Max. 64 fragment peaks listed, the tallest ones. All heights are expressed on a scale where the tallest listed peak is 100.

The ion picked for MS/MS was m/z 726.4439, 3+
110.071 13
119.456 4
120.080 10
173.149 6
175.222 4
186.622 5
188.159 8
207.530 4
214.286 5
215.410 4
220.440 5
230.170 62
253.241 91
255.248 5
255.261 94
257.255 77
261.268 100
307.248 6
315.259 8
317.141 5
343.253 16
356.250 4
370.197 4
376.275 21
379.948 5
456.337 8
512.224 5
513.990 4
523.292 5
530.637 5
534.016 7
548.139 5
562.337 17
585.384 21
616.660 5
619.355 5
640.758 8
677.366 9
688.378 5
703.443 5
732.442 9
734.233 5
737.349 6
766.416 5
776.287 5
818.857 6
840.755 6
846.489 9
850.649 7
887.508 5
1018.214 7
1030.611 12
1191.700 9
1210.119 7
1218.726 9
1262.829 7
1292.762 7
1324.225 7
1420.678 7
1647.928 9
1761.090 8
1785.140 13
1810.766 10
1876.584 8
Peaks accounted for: {"376.275": "y1", "562.337": "y3", "677.366": "y4", "1218.726": "y7", "343.253": "b1", "456.337": "b2", "585.384": "b3", "732.442": "b4", "846.489": "b5", "1030.611": "b7", "315.259": "a1", "120.080": "imm F", "230.170": "tag ion"}
Match: [TMT6plex]-LLEFNLALK[TMT6plex]DADK[TMT6plex] (confidence 0.99)
PTMs: a TMT 6/10/11-plex tag on the N-terminus, a TMT 6/10/11-plex tag on K9 and a TMT 6/10/11-plex tag on K13 | Chemical formula: C92[13C]12H172N19[15N]3O27 | Monoisotopic mass: 2176.3076 Da | Error: +1.0 ppm | Explained intensity: 24% | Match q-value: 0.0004 | From protein: Stress-induced-phosphoprotein 1 (MGAL_10B006565, A0A8B6HJH3) | Position in protein: 424-436 | Order not shown by the fragments: L8-K9, A11-D12

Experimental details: The sample under study is from Mytilus galloprovincialis. Sample details: run type: fraction series; material: gills; mixed conditions: control, solvent control (acetone) and TDCPP 10 µg/L at 7 and 28 days; extract: high pH reversed-phase peptide fraction; fraction: fraction 7. Cleaved with trypsin. Mass spectrometer: LTQ Orbitrap Elite.